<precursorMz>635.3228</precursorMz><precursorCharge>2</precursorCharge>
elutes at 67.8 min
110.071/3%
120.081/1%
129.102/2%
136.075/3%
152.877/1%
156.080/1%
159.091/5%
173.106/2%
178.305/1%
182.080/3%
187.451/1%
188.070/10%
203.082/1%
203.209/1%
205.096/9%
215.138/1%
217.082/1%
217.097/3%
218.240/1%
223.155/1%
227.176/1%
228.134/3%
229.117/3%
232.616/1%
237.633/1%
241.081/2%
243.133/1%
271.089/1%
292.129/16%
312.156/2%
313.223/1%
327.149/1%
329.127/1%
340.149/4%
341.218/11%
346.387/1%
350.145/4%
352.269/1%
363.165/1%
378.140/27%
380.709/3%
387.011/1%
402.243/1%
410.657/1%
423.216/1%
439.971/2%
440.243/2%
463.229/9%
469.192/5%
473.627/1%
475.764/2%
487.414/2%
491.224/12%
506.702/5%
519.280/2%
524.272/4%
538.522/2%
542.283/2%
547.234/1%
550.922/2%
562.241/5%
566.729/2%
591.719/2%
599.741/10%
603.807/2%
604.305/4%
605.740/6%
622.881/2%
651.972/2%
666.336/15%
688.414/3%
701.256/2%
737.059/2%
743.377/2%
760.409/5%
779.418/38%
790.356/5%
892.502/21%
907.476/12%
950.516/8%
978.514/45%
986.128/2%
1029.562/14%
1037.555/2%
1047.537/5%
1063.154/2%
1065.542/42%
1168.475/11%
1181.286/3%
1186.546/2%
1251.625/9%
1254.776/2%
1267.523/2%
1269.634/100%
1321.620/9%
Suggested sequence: [Gln->pyro-Glu]-QEHILRFASW
Confidence: 99%
PTMs: cyclisation to pyroglutamate on the N-terminus
Chemical formula: C60H84N16O15
Intensity explained: 69%
Bonds covered: 8 of 9
Protein match: Transcription intermediary factor 1-beta (TRIM28, Q13263)
Position in protein: 342-351
Marked peaks:
- parent, 1269.634
- b(8), 978.514
- b(9), 1065.542
- y(6), 779.418
- b(3), 378.140
- y(7), 892.502
- y(2), 292.129
- y(5), 666.336
- y(8), 1029.562
- b(4), 491.224
- b(7), 907.476
- y(1), 205.096
- a(4), 463.229
- a(8), 950.516
- b(6), 760.409
- b(9)-H2O, 1047.537
- immonium W, 159.091
- b(9)-H2O^2, 524.272
- b(5), 604.305
- a(3), 350.145
- immonium H, 110.071
- b(6)^2, 380.709
- a(9), 1037.555
- b(2), 241.081
- b(6)-NH3, 743.377
- immonium F, 120.081
- y(3), 363.165
- internal IL, 227.176

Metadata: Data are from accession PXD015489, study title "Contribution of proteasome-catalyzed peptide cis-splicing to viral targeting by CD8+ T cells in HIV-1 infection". This one is from Homo sapiens. Sample details: strain: C8166; material: T cell line cells; treatment: HIV-1 IIIB infection; extract: HLA class I-bound peptides (W6/32 immunoprecipitation). These peptides were analyzed without prior protease digestion. Acquired on Orbitrap Fusion Lumos.